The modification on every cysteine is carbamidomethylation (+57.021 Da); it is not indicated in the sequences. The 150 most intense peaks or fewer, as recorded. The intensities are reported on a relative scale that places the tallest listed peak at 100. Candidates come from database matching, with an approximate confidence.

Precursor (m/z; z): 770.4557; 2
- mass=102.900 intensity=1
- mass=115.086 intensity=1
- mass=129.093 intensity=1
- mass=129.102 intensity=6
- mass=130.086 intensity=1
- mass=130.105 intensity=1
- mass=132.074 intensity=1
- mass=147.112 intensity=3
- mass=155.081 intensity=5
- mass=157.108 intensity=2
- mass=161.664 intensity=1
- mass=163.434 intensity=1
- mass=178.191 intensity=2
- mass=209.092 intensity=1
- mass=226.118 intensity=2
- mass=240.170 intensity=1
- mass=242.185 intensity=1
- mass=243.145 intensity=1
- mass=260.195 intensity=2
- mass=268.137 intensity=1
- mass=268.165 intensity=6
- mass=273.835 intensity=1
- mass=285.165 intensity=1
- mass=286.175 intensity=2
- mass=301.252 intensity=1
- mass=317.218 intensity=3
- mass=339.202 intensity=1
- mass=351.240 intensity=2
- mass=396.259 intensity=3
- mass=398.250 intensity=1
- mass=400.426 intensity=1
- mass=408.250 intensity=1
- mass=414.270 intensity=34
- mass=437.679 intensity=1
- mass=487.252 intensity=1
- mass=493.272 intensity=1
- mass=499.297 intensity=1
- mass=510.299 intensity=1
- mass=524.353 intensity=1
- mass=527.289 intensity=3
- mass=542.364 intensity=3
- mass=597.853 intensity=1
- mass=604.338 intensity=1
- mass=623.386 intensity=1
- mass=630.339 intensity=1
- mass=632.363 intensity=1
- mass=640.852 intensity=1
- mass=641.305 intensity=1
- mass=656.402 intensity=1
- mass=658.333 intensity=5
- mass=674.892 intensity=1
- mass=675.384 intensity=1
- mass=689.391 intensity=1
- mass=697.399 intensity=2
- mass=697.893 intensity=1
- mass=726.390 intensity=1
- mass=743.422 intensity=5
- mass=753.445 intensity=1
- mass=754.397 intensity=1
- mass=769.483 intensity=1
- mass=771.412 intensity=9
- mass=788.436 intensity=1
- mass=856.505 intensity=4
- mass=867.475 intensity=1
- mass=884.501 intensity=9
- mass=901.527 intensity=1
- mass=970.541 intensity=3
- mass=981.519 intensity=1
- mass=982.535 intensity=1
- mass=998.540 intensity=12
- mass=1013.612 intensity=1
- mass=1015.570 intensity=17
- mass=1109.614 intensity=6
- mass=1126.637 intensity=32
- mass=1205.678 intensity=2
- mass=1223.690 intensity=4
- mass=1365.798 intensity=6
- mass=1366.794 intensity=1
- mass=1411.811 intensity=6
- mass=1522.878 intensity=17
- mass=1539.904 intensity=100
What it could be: {"RQLEMILNKPGLK": 0.99}
Elemental formula: C68H122N20O18S; Monoisotopic mass: 1538.8967 Da; Error: +0.1 ppm; Bond coverage: 10 of 12; Neutral mass: 1538.897 Da; Order taken from the database: R1-Q2
Assigned peaks:
1539.904: precursor
414.270: y4
1126.637: b9
998.540: b8
884.501: b7
1109.614: b9-NH3
268.165: int(PGL)
129.102: y1-H2O
1365.798: y12-H2O
155.081: int(PG)
658.333: b5
856.505: a7
1223.690: b10
527.289: b4
542.364: y5
396.259: y4-H2O
317.218: y3
147.112: y1
970.541: a8
260.195: y2
697.399: b12 2+
1205.678: b10-H2O
754.397: b6-NH3
981.519: b8-NH3
243.145: int(NK)
1013.612: y9
398.250: b3
641.305: b5-NH3
656.402: y6
867.475: b7-NH3
1366.794: y12-H2O isotope
242.185: y2-H2O
285.165: b2
630.339: a5
499.297: a4
130.086: y1-NH3
268.137: b2-NH3
130.105: y1-H2O isotope

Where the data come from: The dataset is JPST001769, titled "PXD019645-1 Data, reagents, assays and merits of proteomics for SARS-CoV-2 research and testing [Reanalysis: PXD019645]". Cell line proteomes, likely fractionated for deep coverage and in part stable isotope labelled; LC-MS/MS on Orbitrap Fusion Lumos; reprocessed with MaxQuant. Enzyme: trypsin. MS/MS acquired on Orbitrap Fusion Lumos.